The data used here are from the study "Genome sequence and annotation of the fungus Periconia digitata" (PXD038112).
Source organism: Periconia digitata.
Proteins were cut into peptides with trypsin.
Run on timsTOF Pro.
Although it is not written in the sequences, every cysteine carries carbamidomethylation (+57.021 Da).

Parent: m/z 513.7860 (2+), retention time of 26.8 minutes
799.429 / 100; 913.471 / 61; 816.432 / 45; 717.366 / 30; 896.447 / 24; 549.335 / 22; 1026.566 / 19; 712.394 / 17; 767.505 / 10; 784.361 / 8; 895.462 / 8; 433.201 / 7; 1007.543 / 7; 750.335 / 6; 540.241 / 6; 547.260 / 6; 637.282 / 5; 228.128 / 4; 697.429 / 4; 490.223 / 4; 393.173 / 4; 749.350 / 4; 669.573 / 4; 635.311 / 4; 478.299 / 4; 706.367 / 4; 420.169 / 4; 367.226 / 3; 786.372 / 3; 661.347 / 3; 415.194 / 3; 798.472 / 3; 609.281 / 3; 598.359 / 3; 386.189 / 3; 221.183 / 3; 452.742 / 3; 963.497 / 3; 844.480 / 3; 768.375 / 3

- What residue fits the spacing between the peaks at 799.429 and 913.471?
  Taking the difference yields 114.042, in agreement with asparagine (N), residue mass 114.043.

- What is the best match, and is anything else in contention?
  1) INSYAAFLK [confident]

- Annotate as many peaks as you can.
  478.299 y4 | 549.335 y5 | 712.394 y6 | 799.429 y7 | 913.471 y8 | 895.462 y8-H2O | 896.447 y8-NH3 | 749.350 b7-H2O | 750.335 b7-NH3 | 393.173 SYAA internal

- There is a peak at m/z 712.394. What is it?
  m/z 712.394 is identified as y6, representing the last 6 residues (YAAFLK), charge 1+.

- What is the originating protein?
  40S ribosomal protein S19 (PDIGIT_LOCUS10971, A0A9W4UKX2), residues 15 to 23.